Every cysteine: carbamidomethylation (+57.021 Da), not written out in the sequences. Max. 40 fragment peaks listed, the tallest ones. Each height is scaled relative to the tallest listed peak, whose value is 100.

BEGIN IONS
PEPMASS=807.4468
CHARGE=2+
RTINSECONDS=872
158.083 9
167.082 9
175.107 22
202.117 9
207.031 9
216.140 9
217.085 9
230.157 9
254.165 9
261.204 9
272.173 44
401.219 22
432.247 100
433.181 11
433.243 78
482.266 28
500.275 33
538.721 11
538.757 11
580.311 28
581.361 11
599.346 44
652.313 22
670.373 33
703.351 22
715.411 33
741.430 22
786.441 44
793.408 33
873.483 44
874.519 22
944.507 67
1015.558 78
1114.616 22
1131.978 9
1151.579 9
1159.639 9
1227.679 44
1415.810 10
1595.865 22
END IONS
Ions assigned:
272.173	y2
401.219	y3
715.411	y6
786.441	y7
873.483	y8
944.507	y9
1015.558	y10
1114.616	y11
1415.810	y14
500.275	b5
599.346	b6
670.373	b7
254.165	y2-H2O
482.266	b5-H2O
Peptide: TPTSLVAASASVKEPR [99%]
Mods: none | Chemical formula: C69H120N20O24 | Calculated mass: 1612.8784 Da | Matched intensity: 48% | Backbone bonds with an ion: 9 of 15 | Residues whose order the peaks leave open: T1-P2, T3-L5, S11-K13, P15-R16

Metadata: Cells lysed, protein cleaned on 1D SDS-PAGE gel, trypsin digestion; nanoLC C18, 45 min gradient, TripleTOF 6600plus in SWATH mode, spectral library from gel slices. Sample details: organism: Schwanniomyces etchellsii; strain: CECT 11406; material: yeast cells. The digestion used trypsin. Run on TripleTOF 6600+.